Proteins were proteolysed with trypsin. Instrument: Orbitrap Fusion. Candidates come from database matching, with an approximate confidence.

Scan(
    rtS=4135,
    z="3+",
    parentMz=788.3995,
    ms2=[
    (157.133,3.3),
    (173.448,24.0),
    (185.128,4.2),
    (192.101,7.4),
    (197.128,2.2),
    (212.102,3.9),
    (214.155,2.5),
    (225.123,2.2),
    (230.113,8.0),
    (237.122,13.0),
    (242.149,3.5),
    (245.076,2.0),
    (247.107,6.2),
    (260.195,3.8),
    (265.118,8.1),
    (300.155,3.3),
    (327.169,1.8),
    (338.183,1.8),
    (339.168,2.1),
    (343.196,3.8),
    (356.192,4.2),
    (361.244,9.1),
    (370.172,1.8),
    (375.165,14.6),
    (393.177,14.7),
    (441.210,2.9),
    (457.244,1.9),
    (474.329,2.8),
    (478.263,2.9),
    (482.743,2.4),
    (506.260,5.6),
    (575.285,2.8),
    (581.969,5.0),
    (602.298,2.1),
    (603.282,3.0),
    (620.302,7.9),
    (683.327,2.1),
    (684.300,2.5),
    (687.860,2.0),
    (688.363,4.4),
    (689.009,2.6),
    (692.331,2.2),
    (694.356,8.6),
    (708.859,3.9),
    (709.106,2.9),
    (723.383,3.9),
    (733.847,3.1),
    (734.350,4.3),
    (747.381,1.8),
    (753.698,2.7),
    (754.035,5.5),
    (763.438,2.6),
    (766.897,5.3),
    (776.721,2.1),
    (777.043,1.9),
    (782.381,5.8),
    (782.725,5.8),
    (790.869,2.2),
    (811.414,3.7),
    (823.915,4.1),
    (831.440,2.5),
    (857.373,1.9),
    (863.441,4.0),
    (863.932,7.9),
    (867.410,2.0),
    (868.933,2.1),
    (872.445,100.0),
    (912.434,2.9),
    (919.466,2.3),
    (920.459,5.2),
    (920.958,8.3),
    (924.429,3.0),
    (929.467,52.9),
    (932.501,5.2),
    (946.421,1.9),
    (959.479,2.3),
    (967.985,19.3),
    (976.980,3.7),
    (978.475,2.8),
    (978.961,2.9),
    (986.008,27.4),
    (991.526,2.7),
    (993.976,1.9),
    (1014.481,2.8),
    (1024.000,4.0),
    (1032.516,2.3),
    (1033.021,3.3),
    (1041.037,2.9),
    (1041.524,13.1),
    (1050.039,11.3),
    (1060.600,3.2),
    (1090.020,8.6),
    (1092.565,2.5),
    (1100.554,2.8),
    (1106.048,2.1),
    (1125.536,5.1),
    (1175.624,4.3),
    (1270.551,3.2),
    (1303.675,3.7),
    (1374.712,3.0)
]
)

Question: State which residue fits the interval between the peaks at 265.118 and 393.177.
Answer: The gap equals 128.059 and corresponds to glutamine (Q), which has a residue mass of 128.059.

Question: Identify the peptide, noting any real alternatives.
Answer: YTQLNPNSAAQDKTNNEITIK (very high)

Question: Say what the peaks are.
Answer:
212.10: int(NP)
214.16: int(QL-CO)
230.11: int(TQ)
237.12: a2+
242.15: int(QL)
247.11: b2-H2O+
260.20: y2+
265.12: b2+
343.20: int(TQL)
356.19: int(QLN)
361.24: y3+
370.17: int(PNSA)
375.17: b3-H2O+
393.18: b3+
441.21: int(PNSAA)
474.33: y4+
478.26: a4+
506.26: b4+
602.30: b5-H2O+
603.28: b5-NH3+
620.30: b5+
687.86: y12++
723.38: y13++
766.90: y14++
782.73: precursor-NH3+++
823.92: y15++
863.44: y16-H2O++
863.93: y16-NH3++
872.45: y16++
920.46: y17-H2O++
920.96: y17-NH3++
929.47: y17++
932.50: y8+
986.01: y18++
1041.04: y19-H2O++
1041.52: y19-NH3++
1050.04: y19++
1060.60: y9+
1100.55: y20++
1175.62: y10+
1303.68: y11+
1374.71: y12+

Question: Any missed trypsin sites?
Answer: 1 missed: after K13.

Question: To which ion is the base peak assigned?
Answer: Peak m/z 872.445 -> y16++: the last 16 residues (PNSAAQDKTNNEITIK), charge 2+.

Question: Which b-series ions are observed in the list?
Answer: b2, b3, b4 and b5.

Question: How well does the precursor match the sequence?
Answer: Calculated m/z: 788.3994; error: +0.1 ppm.